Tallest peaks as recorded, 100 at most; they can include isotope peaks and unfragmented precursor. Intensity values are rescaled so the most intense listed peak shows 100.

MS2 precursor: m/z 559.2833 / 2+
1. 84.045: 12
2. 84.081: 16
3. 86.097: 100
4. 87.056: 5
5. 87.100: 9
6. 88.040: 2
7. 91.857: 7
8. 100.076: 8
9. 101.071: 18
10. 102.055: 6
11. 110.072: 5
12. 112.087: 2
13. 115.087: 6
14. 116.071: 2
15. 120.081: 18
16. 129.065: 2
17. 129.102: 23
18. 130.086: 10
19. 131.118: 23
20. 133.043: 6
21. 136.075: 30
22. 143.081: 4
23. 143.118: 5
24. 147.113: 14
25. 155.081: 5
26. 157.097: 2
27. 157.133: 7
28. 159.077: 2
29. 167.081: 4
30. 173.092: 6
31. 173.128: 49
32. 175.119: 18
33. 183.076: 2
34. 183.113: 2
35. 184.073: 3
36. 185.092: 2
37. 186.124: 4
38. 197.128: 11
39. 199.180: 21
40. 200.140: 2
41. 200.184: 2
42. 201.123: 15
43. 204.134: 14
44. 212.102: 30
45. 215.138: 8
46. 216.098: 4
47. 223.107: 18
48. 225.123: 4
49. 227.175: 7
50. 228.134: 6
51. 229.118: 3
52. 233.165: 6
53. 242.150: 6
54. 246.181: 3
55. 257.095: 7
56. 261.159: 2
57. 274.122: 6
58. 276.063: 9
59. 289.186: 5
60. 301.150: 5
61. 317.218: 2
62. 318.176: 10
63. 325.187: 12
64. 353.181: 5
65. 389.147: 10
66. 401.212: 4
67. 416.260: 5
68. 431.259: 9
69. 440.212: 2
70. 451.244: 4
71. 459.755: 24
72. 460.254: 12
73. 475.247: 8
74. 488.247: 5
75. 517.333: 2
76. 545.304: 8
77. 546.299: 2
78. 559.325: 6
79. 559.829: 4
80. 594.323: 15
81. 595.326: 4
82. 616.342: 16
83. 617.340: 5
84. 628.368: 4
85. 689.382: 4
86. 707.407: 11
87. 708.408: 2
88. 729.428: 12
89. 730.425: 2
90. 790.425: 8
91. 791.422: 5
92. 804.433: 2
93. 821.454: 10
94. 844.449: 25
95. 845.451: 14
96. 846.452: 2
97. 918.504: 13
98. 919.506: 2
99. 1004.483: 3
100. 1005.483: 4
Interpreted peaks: 175.12 = y1 +R; 416.26 = y3 +LQ; 545.30 = y4 +E; 616.34 = y5 +A; 729.43 = y6 +L; 844.45 = y7 +D; 1004.48 = y8 +C(+57.02); 274.12 = b2 +LC(+57.02); 389.15 = b3 +D; 84.05 = imm E-H2O; 86.10 = imm L/I; 88.04 = imm D; 101.07 = imm Q; 102.06 = imm E; 112.09 = imm R-NH3; 133.04 = imm C(cam); 87.10 = imm L/I 13C; 617.34 = y5 13C; 845.45 = y7 13C; 846.45 = y7 13C2
Rank 1: LC(+57.02)DLAELQR
Confidence in the match: 0.99
PTMs: carbamidomethylation on C2
Molecular formula: C46H80N14O16S
Theoretical neutral mass: 1116.5597 Da
Precursor mass error: -6.9 ppm
Matched intensity: 30%
Taxon: Saccharomyces cerevisiae

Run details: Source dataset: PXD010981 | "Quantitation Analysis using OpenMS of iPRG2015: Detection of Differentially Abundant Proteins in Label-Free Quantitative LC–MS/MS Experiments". Source organism: Saccharomyces cerevisiae. The sample: strain: S288c (ATCC 204508); material: tryptic digest of whole cells with spiked-in protein digests; spike-in mixture: sample 1. Protease: trypsin. Acquired on Q Exactive with HCD.